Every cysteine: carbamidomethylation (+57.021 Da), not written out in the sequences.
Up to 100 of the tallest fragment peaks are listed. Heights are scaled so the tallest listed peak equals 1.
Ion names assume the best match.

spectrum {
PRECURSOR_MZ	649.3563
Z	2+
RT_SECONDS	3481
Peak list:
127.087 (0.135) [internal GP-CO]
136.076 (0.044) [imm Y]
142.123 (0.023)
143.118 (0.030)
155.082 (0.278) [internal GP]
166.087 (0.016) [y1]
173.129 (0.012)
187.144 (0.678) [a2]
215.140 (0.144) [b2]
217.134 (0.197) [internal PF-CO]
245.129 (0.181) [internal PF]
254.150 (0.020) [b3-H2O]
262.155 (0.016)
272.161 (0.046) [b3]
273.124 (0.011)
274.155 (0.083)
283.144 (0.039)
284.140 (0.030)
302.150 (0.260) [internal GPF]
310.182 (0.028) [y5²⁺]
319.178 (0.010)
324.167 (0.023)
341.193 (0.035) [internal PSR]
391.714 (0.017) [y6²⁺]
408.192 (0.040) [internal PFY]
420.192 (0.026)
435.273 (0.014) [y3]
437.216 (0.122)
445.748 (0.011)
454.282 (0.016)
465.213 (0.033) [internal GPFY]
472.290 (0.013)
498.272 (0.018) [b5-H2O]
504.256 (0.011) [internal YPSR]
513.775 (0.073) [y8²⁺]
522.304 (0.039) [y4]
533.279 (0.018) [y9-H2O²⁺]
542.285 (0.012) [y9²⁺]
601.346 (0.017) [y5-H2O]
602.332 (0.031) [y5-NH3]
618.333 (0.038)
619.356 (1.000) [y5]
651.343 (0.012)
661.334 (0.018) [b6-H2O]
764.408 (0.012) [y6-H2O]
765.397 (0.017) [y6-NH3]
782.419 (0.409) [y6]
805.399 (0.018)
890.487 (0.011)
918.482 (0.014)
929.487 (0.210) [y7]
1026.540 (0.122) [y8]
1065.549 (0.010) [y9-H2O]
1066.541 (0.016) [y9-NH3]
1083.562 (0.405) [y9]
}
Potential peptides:
#1 TLGPFYPSRLF	near certain
Molecular formula: C64H92N14O15
Theoretical neutral mass: 1296.6867 Da
Mass error: +8.8 ppm
Cleavages seen: 8 of 10
From protein: Alpha-crystallin A chain (CRYAA, P02489)
Residues: 13-23
Taxon: Homo sapiens
Observed mass: 1296.698 Da
Peptide ends: one end was not made by the enzyme

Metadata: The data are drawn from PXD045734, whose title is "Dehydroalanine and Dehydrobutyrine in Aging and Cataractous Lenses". organism=Homo sapiens. Conditions of this sample: material: lens fiber cells; extract: urea-insoluble fraction; lens region: outer nucleus. For digestion, trypsin was used. Data were collected with HCD fragmentation on Q Exactive.